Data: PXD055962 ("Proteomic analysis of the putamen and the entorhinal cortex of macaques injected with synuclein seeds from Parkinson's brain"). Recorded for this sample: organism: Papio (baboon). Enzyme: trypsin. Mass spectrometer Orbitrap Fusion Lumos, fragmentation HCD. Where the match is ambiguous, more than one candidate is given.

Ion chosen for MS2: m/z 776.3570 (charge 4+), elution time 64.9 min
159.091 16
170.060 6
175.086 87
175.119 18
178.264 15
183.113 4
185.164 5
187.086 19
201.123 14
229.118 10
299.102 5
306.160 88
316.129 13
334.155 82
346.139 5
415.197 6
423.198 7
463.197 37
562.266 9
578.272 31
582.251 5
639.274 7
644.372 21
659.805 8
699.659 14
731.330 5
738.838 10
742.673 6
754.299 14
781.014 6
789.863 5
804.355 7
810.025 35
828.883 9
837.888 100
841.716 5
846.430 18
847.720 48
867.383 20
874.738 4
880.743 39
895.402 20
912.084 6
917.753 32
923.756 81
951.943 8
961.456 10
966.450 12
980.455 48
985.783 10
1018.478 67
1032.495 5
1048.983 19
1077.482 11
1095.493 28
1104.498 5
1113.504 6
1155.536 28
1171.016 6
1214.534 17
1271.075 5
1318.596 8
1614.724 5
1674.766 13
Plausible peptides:
1. FWEVISDEHGIDPTGTYHGDSDLQLDR, probability 99%
PTMs: none | Elemental formula: C136H196N36O48 | Calculated mass: 3101.4003 Da | Matched intensity: 76% | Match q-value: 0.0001 | Order taken from the database: P13-T14, G15-T16, S21-D22, L23-D26
Annotated peaks: 159.091 = immonium W, 175.119 = y1, 183.113 = int. IS-H2O, 201.123 = int. IS, 229.118 = int. EV, 306.160 = a2, 316.129 = int. WE, 334.155 = b2, 415.197 = int. WEV, 423.198 = int. HGID, 463.197 = b3, 562.266 = b4, 578.272 = y10 2+, 644.372 = y5, 659.805 = y11 2+, 699.659 = y19 3+, 738.838 = y13 2+, 742.673 = y20 3+, 781.014 = y21 3+, 810.025 = y22 3+, 828.883 = y15-H2O 2+, 837.888 = y15 2+, 846.430 = y7, 847.720 = y23 3+, 880.743 = y24 3+, 895.402 = y16 2+, 923.756 = y25 3+, 951.943 = y17 2+, 961.456 = y8, 980.455 = y18 2+, 985.783 = y26 3+, 1018.478 = y9, 1048.983 = y19 2+, 1104.498 = y20-H2O 2+, 1113.504 = y20 2+, 1155.536 = y10, 1171.016 = y21 2+, 1214.534 = y22 2+, 1271.075 = y23 2+, 1318.596 = y11, 1674.766 = y15